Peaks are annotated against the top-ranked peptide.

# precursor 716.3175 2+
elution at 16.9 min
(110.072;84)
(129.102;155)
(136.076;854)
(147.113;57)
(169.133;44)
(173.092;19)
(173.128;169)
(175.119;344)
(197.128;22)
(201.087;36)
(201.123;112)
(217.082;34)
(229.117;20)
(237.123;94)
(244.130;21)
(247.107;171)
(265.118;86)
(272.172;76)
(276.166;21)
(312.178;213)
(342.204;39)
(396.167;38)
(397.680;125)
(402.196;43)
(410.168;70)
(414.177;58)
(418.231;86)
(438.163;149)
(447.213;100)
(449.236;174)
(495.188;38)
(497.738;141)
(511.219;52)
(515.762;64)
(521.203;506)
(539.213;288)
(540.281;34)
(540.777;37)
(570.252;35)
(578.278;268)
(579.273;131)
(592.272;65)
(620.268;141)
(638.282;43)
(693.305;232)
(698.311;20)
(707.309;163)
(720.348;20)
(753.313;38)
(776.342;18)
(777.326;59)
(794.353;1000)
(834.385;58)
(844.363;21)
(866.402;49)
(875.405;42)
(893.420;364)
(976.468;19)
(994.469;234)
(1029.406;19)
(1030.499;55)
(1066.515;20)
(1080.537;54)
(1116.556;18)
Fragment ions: 175.119 (y1 +R); 312.178 (y2 +H); 449.236 (y3 +H); 578.278 (y4 +E); 693.305 (y5 +D); 794.353 (y6 +T); 397.680 (y6(2+)); 893.420 (y7 +V); 447.213 (y7(2+)); 994.469 (y8 +T); 497.738 (y8(2+)); 579.273 (y9(2+) +Y); 438.163 (b3 +[Gln->pyro-Glu]-QYY); 539.213 (b4 +T); 638.282 (b5 +V); 776.342 (y6-18); 777.326 (y6-17); 875.405 (y7-18); 976.468 (y8-18); 521.203 (b4-18); 620.268 (b5-18); 247.107 (a2); 410.168 (a3); 511.219 (a4); 707.309 (precursor-18(2+)); 173.128 (int. TV-28); 201.123 (int. TV); 217.082 (int. TD); 237.123 (int. YT-28); 265.118 (int. YT); 110.072 (Imm-H); 136.076 (Imm-Y)
Best hit: [Gln->pyro-Glu]-QYYTVTDEHHR
Assignment confidence: 99%
Mods: cyclisation to pyroglutamate on the N-terminus | Calculated mass: 1430.6215 Da | Bond coverage: 9 of 10 | Protein match: Cell growth-regulating nucleolar protein (LYAR, Q9NX58) | Protein positions: 339-349 | Order not fixed by the main ion series: Q1-Y2

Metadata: Sample organism: Homo sapiens. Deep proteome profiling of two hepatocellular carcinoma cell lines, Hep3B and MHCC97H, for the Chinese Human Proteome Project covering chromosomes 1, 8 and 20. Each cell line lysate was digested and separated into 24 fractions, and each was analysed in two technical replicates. Sample conditions: run type: fraction series; strain: Hep3B; material: cells; health: hepatocellular carcinoma; method: Q Exactive, data-dependent LC-MS/MS; fraction: fraction 18. Fragmentation: HCD.